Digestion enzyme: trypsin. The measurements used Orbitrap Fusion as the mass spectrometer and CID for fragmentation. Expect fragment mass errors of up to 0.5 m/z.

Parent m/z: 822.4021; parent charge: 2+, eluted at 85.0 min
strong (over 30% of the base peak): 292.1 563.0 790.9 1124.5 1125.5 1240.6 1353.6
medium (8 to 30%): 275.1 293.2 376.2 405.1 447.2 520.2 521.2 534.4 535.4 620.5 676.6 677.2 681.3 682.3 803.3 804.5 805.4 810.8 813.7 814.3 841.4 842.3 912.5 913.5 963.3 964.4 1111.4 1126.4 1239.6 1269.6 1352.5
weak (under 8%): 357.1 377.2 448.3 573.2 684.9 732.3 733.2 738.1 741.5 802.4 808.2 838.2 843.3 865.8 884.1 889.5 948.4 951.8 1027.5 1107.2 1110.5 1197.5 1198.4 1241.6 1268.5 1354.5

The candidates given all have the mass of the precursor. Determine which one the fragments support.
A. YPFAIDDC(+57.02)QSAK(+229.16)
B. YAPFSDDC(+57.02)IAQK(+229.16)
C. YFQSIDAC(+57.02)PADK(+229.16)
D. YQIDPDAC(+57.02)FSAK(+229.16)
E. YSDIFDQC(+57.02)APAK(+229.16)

Candidate D: YQIDPDAC(+57.02)FSAK(+229.16).

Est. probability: 0.99
Fragment ions: b2-NH3 (275.1); b2 (292.1); y1 (376.2); b3 (405.1); y2 (447.2); b4 (520.2); y3 (534.4); y8^2+ (563.0); y9^2+ (620.5); y10^2+ (677.2); y4 (681.3); b6 (732.3); b7 (803.3); prec-H2O^2+ (813.7); prec-NH3^2+ (814.3); y5 (841.4); y6 (912.5); b8 (963.3); y7 (1027.5); b9 (1110.5); y8 (1124.5); b10 (1197.5); y9 (1239.6); b11 (1268.5); y10 (1352.5)